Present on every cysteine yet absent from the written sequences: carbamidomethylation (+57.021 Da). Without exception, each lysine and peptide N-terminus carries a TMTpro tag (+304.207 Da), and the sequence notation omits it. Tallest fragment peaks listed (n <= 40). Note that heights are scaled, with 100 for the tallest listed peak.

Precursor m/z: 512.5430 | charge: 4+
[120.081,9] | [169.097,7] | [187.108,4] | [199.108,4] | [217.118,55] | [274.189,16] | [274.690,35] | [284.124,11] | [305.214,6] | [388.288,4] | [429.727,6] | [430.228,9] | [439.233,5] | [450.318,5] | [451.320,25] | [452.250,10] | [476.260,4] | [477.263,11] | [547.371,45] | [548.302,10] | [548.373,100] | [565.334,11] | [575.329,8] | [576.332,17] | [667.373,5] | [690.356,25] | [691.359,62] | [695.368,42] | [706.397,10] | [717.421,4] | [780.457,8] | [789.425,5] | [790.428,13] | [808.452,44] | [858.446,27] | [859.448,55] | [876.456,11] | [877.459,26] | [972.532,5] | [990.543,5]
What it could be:
1) M(+15.99)LAPEGALNIHEK (0.90)
Calculated monoisotopic mass: 2046.1429 Da | Precursor mass error: +0.0 ppm | Intensity explained: 9% | Source protein: Phosphatidylinositol transfer protein alpha isoform (Pitpna, P53810) | Organism: Mus musculus | Measured neutral mass: 2046.143 Da | Order not fixed by the main ion series: P4-I10, H11-E12
Peak annotations:
- y1+ +K, 451.320
- y3+ +HE, 717.421
- y10++, 706.397
- b1+ +M(+15.99), 452.250
- b2+ +L, 565.334
- whole tag, 305.214

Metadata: The sample is from Mus musculus. Conditions of this sample: extract: streptavidin-enriched biotinylated proteins; fraction: fraction 5. The protease used was trypsin. The experiment used HCD for fragmentation.